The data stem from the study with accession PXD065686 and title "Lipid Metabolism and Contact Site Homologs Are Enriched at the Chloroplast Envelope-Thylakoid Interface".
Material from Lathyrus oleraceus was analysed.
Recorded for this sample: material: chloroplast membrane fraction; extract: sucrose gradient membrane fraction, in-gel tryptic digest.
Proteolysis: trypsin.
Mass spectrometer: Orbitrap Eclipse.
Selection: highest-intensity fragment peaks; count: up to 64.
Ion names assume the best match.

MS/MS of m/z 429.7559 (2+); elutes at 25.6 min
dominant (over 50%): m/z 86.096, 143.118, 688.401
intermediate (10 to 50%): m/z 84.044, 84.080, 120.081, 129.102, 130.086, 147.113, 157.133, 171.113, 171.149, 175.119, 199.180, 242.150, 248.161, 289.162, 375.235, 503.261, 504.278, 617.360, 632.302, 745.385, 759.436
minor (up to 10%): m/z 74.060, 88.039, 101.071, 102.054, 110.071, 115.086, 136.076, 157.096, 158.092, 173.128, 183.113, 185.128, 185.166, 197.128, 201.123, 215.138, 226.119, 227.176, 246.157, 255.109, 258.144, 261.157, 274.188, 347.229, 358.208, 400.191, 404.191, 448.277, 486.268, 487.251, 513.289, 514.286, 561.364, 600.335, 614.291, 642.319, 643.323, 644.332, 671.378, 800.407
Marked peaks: y1 +R 175.119, y2 +V 274.188, y3 +T 375.235, y4 +E 504.278, y5 +L 617.360, y6 +A 688.401, y7 +A 759.436, b2 +VA 171.113, b3 +A 242.150, y1-NH3 158.092, y3-NH3 358.208, y4-H2O 486.268, y4-NH3 487.251, y5-NH3 600.335, y6-NH3 671.378, a2 143.118, internal AL-CO 157.133, internal TV-CO 173.128, internal TV-H2O 183.113, internal AL 185.128, internal TV 201.123, imm. T 74.060, imm. E-H2O 84.044, imm. L/I 86.096, imm. E 102.054
Leading candidate: VAALETVR (very high, 99%)
Formula: C37H67N11O12 | Precursor mass error: +0.2 ppm | Bond coverage: 7 of 7 | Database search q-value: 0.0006 | Protein: CRAL-TRIO domain-containing protein (KIW84_075952, A0A9D4VV54) | Observed mass: 857.497 Da | Order not shown by the fragments: none
Probable second peptide in the scan: LLEVDNR [z=2] - b2 227.176, y2 289.162, y3 404.191, y4 503.261, y5 632.302, y6 745.385